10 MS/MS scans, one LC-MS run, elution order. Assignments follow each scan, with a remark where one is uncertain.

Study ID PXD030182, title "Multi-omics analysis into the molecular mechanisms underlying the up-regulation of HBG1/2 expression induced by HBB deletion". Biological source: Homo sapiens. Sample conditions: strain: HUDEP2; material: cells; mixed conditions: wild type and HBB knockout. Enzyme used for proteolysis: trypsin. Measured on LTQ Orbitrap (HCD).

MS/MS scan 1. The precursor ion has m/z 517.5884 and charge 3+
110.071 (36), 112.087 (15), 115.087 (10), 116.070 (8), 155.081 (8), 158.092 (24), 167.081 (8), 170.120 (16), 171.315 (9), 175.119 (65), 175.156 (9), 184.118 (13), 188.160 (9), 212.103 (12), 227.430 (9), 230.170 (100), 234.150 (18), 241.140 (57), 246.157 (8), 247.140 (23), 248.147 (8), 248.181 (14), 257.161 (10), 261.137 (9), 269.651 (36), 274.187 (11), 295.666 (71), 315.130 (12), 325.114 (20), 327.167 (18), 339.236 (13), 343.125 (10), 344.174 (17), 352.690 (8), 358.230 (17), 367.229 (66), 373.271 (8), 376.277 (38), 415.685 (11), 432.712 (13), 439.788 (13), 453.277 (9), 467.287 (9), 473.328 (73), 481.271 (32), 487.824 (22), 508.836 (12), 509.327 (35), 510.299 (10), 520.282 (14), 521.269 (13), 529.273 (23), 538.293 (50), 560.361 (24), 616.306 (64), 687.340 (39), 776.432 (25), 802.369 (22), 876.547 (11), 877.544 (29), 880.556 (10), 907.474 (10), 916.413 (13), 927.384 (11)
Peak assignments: 175.119 [y1], 274.187 [y2], 529.273 [y5], 616.306 [y6], 687.340 [y7], 344.174 [y7++], 802.369 [y8], 916.413 [y9], 367.229 [b1], 184.118 [b1++], 481.271 [b2], 241.140 [b2++], 538.293 [b3], 269.651 [b3++], 432.712 [b6++], 158.092 [y1-NH3], 257.161 [y2-NH3], 520.282 [b3-H2O], 521.269 [b3-NH3], 261.137 [b3-NH3++], 339.236 [a1], 453.277 [a2], 510.299 [a3], 155.081 [int(GP)], 212.103 [int(PN)], 343.125 [int(SDGT[Dehydrated])], 110.071 [imm. H], 112.087 [imm. R-NH3], 230.170 [cleaved tag]
Assignment: [TMT6plex]-HNGPNDASDGT[Dehydrated]VR, probability 0.50 / [TMT6plex]-HNGPNDASD[Dehydrated]GTVR, probability 0.35
From protein: Heterogeneous nuclear ribonucleoprotein H3 (HNRNPH3, P31942) | Position in protein: 7-19 | Observed mass: 1549.743 Da

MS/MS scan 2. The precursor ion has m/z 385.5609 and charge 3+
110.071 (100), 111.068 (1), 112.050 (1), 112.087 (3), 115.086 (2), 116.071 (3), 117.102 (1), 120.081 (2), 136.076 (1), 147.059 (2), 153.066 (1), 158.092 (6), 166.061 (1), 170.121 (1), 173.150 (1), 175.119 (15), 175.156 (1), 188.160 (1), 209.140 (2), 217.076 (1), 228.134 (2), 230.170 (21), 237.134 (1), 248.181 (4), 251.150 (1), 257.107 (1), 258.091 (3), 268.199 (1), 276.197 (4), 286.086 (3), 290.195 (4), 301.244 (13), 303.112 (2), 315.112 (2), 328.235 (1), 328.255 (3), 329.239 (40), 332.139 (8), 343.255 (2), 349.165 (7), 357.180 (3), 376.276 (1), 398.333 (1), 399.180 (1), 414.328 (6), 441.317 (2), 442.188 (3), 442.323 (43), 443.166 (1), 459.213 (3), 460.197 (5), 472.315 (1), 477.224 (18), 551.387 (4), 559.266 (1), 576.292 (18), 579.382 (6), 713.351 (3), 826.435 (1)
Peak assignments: 175.119 [y1], 349.165 [y2], 477.224 [y3], 576.292 [y4], 713.351 [y5], 357.180 [y5++], 826.435 [y6], 329.239 [b1], 442.323 [b2], 579.382 [b3], 290.195 [b3++], 158.092 [y1-NH3], 332.139 [y2-NH3], 459.213 [y3-H2O], 460.197 [y3-NH3], 559.266 [y4-NH3], 301.244 [a1], 414.328 [a2], 551.387 [a3], 209.140 [int(HV-CO)], 228.134 [int(VQ)], 237.134 [int(HV)], 251.150 [int(LH)], 303.112 [int(QC[+71.0371])], 110.071 [imm. H], 112.087 [imm. R-NH3], 230.170 [cleaved tag]
Assignment: [+229.1629]-VLHVQC[+71.0371]R, probability 0.90
From protein: tRNA wybutosine-synthesizing protein 3 homolog (TYW3, Q6IPR3) | Position in protein: 104-110 | Observed mass: 1153.661 Da

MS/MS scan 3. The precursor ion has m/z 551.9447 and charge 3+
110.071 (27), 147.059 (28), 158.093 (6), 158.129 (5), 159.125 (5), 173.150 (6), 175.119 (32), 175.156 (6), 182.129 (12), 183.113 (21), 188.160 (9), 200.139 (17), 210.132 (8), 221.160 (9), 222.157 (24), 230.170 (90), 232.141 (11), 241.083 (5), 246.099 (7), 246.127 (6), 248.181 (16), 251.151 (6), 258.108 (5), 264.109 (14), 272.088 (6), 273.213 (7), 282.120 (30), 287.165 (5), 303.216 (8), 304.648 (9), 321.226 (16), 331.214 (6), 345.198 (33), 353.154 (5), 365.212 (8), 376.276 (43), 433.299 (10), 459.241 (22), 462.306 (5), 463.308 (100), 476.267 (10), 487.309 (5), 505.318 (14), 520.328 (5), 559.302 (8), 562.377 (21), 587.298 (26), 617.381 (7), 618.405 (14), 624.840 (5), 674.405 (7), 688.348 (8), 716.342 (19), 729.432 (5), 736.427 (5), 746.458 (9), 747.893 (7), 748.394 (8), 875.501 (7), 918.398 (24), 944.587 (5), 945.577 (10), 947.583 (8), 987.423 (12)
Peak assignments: 376.276 [y1], 463.308 [y2], 562.377 [y3], 736.427 [y4], 345.198 [b1], 459.241 [b2], 587.298 [b3], 716.342 [b4], 918.398 [b6], 559.302 [a3], 688.348 [a4], 230.170 [cleaved tag]
Assignment: [+229.1629]-N[+0.9840]NQESDC[+71.0371]VSK[+229.1629], probability 0.90
From protein: Glycerol-3-phosphate phosphatase (PGP, A6NDG6) | Position in protein: 291-300 | Observed mass: 1652.812 Da

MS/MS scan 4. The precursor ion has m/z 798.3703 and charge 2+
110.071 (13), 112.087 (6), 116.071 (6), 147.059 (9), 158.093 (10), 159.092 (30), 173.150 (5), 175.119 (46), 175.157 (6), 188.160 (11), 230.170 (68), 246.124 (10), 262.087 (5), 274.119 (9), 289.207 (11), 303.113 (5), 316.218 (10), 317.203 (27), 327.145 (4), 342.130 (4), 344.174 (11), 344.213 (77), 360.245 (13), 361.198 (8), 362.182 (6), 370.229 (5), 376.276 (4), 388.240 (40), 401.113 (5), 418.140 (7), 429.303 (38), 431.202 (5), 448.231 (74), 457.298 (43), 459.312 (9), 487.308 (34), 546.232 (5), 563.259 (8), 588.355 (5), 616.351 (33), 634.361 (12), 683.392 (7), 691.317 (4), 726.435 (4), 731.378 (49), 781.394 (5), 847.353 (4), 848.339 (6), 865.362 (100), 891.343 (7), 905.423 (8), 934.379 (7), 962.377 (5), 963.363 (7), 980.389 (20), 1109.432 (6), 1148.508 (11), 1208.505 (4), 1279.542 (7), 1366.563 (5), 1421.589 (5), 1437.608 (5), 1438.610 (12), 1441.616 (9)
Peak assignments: 175.119 [y1], 361.198 [y2], 448.231 [y3], 563.259 [y4], 691.317 [y5], 865.362 [y6], 980.389 [y7], 1109.432 [y8], 1208.505 [y9], 1279.542 [y10], 317.203 [b1], 388.240 [b2], 487.308 [b3], 616.351 [b4], 731.378 [b5], 905.423 [b6], 1148.508 [b8], 158.093 [y1-NH3], 344.174 [y2-NH3], 431.202 [y3-NH3], 546.232 [y4-NH3], 847.353 [y6-H2O], 848.339 [y6-NH3], 962.377 [y7-H2O], 963.363 [y7-NH3], 370.229 [b2-H2O], 289.207 [a1], 360.245 [a2], 459.312 [a3], 588.355 [a4], 246.124 [int(SW-CO)], 274.119 [int(SW)], 303.113 [int(C[+71.0371]Q)], 418.140 [int(N[+0.9840]C[+71.0371]Q)], 112.087 [imm. R-NH3], 159.092 [imm. W], 230.170 [cleaved tag]
Assignment: [+229.1629]-SAVEN[+0.9840]C[+71.0371]QDSWR, probability 0.90
From protein: 6-phosphogluconate dehydrogenase, decarboxylating (PGD, P52209) | Position in protein: 397-407 | Observed mass: 1594.726 Da

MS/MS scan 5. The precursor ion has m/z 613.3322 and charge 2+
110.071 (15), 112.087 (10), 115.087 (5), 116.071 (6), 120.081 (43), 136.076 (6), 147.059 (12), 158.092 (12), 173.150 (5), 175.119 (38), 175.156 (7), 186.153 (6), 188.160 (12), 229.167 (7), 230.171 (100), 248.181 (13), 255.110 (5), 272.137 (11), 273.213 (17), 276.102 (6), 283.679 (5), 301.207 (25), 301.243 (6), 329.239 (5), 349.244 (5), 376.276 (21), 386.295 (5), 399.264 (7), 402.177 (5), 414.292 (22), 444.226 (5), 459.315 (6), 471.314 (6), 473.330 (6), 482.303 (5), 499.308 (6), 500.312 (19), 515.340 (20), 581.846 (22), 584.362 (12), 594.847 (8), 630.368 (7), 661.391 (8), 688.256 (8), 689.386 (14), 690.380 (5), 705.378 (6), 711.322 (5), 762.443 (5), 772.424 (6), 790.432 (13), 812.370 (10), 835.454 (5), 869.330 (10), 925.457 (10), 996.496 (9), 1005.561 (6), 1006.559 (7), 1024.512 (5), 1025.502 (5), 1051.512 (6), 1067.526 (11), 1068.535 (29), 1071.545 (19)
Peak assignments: 175.119 [y1], 711.322 [y5], 812.370 [y6], 925.457 [y7], 301.207 [b1], 414.292 [b2], 515.340 [b3], 689.386 [b4], 790.432 [b5], 158.092 [y1-NH3], 272.137 [y2-NH3], 772.424 [b5-H2O], 273.213 [a1], 386.295 [a2], 661.391 [a4], 762.443 [a5], 112.087 [imm. R-NH3], 120.081 [imm. F], 230.171 [cleaved tag]
Assignment: [+229.1629]-ALTC[+71.0371]TFNR, probability 0.85
From protein: Retinoblastoma-binding protein 5 (RBBP5, Q15291) | Position in protein: 27-34 | Observed mass: 1224.650 Da

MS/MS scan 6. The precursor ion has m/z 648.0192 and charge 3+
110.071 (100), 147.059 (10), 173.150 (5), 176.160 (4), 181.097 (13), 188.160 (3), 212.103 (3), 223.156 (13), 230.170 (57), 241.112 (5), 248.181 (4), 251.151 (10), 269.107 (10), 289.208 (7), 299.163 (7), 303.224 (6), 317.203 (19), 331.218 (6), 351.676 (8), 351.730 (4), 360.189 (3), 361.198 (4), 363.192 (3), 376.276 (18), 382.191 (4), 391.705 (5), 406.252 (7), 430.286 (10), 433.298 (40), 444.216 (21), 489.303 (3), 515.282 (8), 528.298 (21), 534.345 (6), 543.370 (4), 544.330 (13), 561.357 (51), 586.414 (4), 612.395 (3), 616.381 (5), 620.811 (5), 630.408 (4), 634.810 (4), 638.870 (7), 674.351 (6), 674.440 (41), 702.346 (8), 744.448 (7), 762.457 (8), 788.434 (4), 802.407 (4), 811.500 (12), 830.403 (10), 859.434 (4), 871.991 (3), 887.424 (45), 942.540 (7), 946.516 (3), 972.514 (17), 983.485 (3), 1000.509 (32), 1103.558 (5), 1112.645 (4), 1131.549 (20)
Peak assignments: 376.276 [y1], 433.298 [y2], 561.357 [y3], 674.440 [y4], 811.500 [y5], 406.252 [y5++], 942.540 [y6], 1112.645 [y8], 317.203 [b1], 528.298 [b3], 702.346 [b4], 830.403 [b5], 887.424 [b6], 1000.509 [b7], 1131.549 [b8], 634.810 [b9++], 544.330 [y3-NH3], 983.485 [b7-NH3], 289.208 [a1], 674.351 [a4], 802.407 [a5], 859.434 [a6], 972.514 [a7], 1103.558 [a8], 212.103 [int(PN)], 223.156 [int(HL-CO)], 241.112 [int(MH-CO)], 251.151 [int(HL)], 269.107 [int(MH)], 382.191 [int(LMH)], 110.071 [imm. H], 230.170 [cleaved tag]
Assignment: [+229.1629]-SPNC[+71.0371]QGLMHLQGK[+229.1629], probability 0.90
From protein: WD repeat-containing protein 82 (WDR82, Q6UXN9) | Position in protein: 138-150 | Observed mass: 1941.036 Da

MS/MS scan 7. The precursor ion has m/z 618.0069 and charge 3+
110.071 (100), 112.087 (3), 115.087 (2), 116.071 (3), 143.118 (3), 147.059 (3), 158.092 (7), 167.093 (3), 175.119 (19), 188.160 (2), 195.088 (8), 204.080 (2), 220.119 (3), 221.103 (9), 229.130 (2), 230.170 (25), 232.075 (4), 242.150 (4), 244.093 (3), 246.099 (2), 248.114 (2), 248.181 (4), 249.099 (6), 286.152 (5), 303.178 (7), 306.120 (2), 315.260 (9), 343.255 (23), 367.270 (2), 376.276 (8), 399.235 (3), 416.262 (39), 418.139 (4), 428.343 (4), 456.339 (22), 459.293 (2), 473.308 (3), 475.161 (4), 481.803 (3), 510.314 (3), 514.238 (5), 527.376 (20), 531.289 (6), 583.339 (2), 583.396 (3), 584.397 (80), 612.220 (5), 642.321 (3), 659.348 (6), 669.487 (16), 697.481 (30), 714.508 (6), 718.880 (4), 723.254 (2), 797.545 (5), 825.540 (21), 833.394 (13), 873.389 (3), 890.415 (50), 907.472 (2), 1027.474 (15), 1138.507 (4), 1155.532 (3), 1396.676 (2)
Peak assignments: 175.119 [y1], 303.178 [y3], 416.262 [y4], 531.289 [y5], 659.348 [y6], 833.394 [y7], 890.415 [y8], 1027.474 [y9], 514.238 [y9++], 1155.532 [y10], 1396.676 [y13], 343.255 [b1], 456.339 [b2], 527.376 [b3], 584.397 [b4], 697.481 [b5], 825.540 [b6], 481.803 [b7++], 510.314 [b8++], 718.880 [b11++], 158.092 [y1-NH3], 229.130 [y2-NH3], 286.152 [y3-NH3], 399.235 [y4-NH3], 642.321 [y6-NH3], 873.389 [y8-NH3], 1138.507 [y10-NH3], 315.260 [a1], 428.343 [a2], 669.487 [a5], 797.545 [a6], 167.093 [int(HG-CO)], 195.088 [int(HG)], 204.080 [int(GC[+71.0371]-CO)], 232.075 [int(GC[+71.0371])], 242.150 [int(IQ)], 244.093 [int(QD)], 418.139 [int(C[+71.0371]QD)], 475.161 [int(GC[+71.0371]QD)], 110.071 [imm. H], 112.087 [imm. R-NH3], 230.170 [cleaved tag]
Assignment: [+229.1629]-LIAGIQHGC[+71.0371]QDIGAR, probability 0.90
From protein: Inosine-5'-monophosphate dehydrogenase 1 (IMPDH1, P20839) | Position in protein: 460-474 | Observed mass: 1850.999 Da

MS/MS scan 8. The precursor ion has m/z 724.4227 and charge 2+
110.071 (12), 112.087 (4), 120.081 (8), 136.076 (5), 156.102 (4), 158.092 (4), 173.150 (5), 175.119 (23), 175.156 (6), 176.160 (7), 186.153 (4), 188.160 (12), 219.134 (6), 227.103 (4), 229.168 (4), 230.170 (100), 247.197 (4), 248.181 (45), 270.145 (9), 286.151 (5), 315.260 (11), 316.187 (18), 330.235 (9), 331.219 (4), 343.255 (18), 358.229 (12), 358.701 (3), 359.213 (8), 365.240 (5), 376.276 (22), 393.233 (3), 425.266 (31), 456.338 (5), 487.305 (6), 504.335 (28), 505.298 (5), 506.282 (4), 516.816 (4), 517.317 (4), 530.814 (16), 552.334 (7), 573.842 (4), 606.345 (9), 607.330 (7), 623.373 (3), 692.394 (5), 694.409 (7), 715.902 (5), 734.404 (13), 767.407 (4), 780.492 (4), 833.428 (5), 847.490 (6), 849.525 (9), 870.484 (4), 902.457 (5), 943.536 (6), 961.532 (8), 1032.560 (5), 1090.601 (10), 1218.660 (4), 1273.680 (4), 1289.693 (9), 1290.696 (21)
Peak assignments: 175.119 [y1], 943.536 [y8], 1090.601 [y9], 358.229 [b1], 505.298 [b2], 606.345 [b3], 734.404 [b4], 847.490 [b5], 961.532 [b6], 1032.560 [b7], 158.092 [y1-NH3], 286.151 [y2-NH3], 330.235 [a1], 715.902 [parent-NH3++], 112.087 [imm. R-NH3], 120.081 [imm. F], 230.170 [cleaved tag]
Assignment: [TMT6plex]-QFTQLNALQR, probability 0.90
Matched intensity: 36% | From protein: GDNF-inducible zinc finger protein 1 (GZF1, Q9H116) | Position in protein: 555-564 | Observed mass: 1446.831 Da

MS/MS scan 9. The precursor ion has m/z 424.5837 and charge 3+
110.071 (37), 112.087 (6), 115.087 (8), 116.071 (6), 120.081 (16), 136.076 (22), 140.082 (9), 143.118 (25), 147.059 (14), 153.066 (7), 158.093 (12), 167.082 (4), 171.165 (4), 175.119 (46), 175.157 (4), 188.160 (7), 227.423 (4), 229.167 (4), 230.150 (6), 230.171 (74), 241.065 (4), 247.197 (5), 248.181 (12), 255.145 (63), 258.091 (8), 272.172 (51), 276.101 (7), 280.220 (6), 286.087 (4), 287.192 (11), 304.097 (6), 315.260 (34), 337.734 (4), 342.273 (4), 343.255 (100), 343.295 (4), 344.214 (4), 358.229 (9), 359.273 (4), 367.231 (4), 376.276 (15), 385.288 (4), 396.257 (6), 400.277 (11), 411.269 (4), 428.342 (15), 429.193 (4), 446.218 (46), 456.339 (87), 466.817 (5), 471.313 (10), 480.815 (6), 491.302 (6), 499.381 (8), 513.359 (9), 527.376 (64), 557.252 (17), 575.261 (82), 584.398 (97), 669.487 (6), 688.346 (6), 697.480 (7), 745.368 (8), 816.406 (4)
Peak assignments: 175.119 [y1], 272.172 [y2], 446.218 [y3], 575.261 [y4], 688.346 [y5], 745.368 [y6], 816.406 [y7], 343.255 [b1], 456.339 [b2], 527.376 [b3], 584.398 [b4], 697.480 [b5], 158.093 [y1-NH3], 255.145 [y2-NH3], 429.193 [y3-NH3], 557.252 [y4-H2O], 315.260 [a1], 428.342 [a2], 499.381 [a3], 669.487 [a5], 276.101 [int(EC[+71.0371]-CO)], 286.087 [int(EC[+71.0371]-H2O)], 304.097 [int(EC[+71.0371])], 112.087 [imm. R-NH3], 230.171 [cleaved tag]
Assignment: [+229.1629]-LLAGIEC[+71.0371]PR, probability 0.90
From protein: Staphylococcal nuclease domain-containing protein 1 (SND1, Q7KZF4) | Position in protein: 554-562 | Observed mass: 1270.729 Da

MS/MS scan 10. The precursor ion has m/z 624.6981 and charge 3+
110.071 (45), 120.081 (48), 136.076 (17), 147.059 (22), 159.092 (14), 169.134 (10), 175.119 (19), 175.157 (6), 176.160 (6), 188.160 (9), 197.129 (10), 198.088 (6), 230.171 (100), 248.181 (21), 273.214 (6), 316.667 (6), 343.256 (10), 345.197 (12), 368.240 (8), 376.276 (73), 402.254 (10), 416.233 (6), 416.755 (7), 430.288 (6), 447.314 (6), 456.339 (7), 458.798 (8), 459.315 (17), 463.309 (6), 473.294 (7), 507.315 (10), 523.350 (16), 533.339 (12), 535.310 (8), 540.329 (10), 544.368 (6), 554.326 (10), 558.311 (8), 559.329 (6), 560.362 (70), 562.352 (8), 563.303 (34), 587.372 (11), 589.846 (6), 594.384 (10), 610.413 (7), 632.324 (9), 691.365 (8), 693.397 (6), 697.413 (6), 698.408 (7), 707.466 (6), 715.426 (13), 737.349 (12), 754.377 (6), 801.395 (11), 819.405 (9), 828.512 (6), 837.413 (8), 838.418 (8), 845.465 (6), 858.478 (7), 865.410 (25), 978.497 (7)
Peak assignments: 376.276 [y1], 507.315 [y2], 693.397 [y3], 345.197 [b1], 554.326 [b5++], 589.846 [b6++], 136.076 [imm. Y], 159.092 [imm. W], 230.171 [cleaved tag]
Assignment: [TMT6plex]-DK[TMT6plex]ELYAWMK[TMT6plex] at M+1, probability 0.98
Matched intensity: 27% | From protein: Probable JmjC domain-containing histone demethylation protein 2C (JMJD1C, Q15652) | Position in protein: 1882-1890 | Observed mass: 1871.072 Da (M+1 peak)